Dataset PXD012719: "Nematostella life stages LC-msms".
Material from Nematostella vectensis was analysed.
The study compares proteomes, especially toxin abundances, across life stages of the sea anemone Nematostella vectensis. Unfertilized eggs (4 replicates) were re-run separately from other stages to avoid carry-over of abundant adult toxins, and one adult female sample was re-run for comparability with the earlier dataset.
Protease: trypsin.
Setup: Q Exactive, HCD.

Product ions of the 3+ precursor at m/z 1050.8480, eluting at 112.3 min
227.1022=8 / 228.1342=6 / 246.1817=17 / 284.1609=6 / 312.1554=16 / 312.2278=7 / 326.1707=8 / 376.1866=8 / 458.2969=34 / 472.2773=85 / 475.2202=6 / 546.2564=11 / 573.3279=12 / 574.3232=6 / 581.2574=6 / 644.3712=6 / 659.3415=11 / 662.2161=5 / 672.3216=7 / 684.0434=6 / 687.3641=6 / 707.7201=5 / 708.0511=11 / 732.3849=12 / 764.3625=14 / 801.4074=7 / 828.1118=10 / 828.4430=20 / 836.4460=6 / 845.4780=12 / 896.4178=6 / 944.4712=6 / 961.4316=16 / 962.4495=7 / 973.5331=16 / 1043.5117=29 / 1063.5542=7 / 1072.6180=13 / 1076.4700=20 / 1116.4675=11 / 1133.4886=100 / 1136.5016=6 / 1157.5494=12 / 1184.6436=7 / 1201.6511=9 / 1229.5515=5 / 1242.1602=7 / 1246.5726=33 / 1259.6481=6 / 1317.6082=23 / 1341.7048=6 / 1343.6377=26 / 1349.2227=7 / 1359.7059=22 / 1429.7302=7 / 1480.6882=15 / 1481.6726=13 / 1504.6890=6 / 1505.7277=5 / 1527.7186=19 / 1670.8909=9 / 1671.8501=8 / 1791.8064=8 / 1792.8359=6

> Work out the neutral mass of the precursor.
In daltons, 3149.522, from (m/z − 1.00728) × 3.

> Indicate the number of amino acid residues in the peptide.
Number of residues: 28.

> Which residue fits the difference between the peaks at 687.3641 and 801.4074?
The gap comes to 114.0433. The residue that fits is asparagine (N), residue mass 114.0429.

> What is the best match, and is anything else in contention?
LKVDEFLQVEGTPDVYAIGDC[+57.0215]NNTPEVK, probability 99%

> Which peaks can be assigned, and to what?
227.10 [internal-PE], 228.13 [internal-QV], 246.18 [y2], 284.16 [b5-H2O^2+], 312.16 [internal-PDV], 326.17 [internal-PEV], 472.28 [y4], 475.22 [internal-PDVY], 546.26 [internal-PDVYA], 573.33 [y5], 659.34 [internal-PDVYAI], 687.36 [y6], 732.38 [b6], 801.41 [y7], 828.44 [b7-NH3], 845.48 [b7], 896.42 [y16^2+], 944.47 [b17-NH3^2+], 961.43 [y8], 973.53 [b8], 1072.62 [b9], 1076.47 [y9], 1116.47 [y10-NH3], 1133.49 [y10], 1201.65 [b10], 1229.55 [y11-NH3], 1246.57 [y11], 1317.61 [y12], 1341.70 [b12-H2O], 1359.71 [b12], 1480.69 [y13], 1670.89 [b15], 1791.81 [y16]

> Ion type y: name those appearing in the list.
y2, y4, y5, y6, y7, y8, y9, y10, y11, y12, y13 and y16.

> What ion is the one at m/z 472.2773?
That's y4 at m/z 472.2773, in other words the last 4 residues (PEVK), charge 1+.